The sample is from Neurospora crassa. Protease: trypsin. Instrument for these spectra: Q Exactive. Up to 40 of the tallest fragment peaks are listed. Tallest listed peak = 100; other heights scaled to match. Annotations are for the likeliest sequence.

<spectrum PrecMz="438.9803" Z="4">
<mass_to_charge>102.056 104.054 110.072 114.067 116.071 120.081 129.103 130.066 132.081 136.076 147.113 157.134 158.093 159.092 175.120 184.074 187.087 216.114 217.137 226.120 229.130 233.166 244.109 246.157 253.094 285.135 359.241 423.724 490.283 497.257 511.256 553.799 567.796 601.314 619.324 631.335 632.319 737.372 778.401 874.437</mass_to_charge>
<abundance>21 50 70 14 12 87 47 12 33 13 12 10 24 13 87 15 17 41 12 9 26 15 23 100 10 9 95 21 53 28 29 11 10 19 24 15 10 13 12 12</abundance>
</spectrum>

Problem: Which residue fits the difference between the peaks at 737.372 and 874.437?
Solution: Observed difference: 137.065. Matching residue: histidine (H). Residue mass: 137.059.

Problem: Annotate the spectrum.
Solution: 175.120: y1 +R; 246.157: y2 +A; 359.241: y3 +L; 490.283: y4 +M; 619.324: y5 +E; 244.109: b2 +GW; 737.372: b6; 874.437: b7 +H; 511.256: b8++ +F; 567.796: b9++ +L; 632.319: b10++ +E; 158.093: y1-NH3; 229.130: y2-NH3; 601.314: y5-H2O; 216.114: a2; 253.094: int. DH; 285.135: int. HF; 102.056: imm. E; 104.054: imm. M; 110.072: imm. H; 120.081: imm. F; 159.092: imm. W

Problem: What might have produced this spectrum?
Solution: GWKDHIHFLEMLAR
How sure: 0.99

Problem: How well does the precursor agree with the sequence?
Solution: Expected m/z 438.9805; deviation -0.5 ppm.